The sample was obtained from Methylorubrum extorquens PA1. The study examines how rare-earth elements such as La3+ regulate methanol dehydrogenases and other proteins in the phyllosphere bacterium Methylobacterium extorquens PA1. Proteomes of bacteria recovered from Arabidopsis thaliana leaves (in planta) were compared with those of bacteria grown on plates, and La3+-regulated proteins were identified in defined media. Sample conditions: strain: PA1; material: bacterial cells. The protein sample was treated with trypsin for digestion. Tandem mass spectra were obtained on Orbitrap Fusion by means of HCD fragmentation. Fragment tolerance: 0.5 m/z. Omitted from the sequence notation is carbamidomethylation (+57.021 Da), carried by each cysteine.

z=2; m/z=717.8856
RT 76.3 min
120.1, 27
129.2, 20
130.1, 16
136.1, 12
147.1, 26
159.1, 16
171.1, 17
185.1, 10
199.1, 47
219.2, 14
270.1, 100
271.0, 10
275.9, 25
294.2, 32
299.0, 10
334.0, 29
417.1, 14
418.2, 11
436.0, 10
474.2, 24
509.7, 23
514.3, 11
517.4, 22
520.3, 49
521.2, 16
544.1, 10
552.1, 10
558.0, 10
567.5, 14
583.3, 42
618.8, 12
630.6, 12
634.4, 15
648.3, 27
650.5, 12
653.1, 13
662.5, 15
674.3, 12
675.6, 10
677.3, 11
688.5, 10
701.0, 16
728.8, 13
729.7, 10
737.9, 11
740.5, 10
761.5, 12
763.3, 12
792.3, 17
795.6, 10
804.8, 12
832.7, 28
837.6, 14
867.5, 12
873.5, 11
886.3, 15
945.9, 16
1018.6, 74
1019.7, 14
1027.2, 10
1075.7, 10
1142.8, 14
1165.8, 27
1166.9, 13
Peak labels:
ion	m/z
y1	147.1
y2	294.2
y4	520.3
y5	648.3
y6	761.5
y9	1018.6
y10	1165.8
y10^2	583.3
y11^2	618.8
b2	199.1
b3	270.1
b5	474.2
b7	674.3
y1-18	129.2
a2	171.1
b4 or y7^2	417.1
imm. F	120.1
y4 isotope	521.2
y9 isotope	1019.7
y10 isotope	1166.9
Matches:
- (fo)-AVAFGEALKPEFK: high
PTMs: formylation on the N-terminus; Calculated mass: 1433.7555 Da; Explained intensity: 50%; Bonds covered: 9 of 12; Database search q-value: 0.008; Species: Methylorubrum extorquens; Neutral mass: 1433.757 Da; Order not shown by the fragments: A1-V2, E6-A7, P10-E11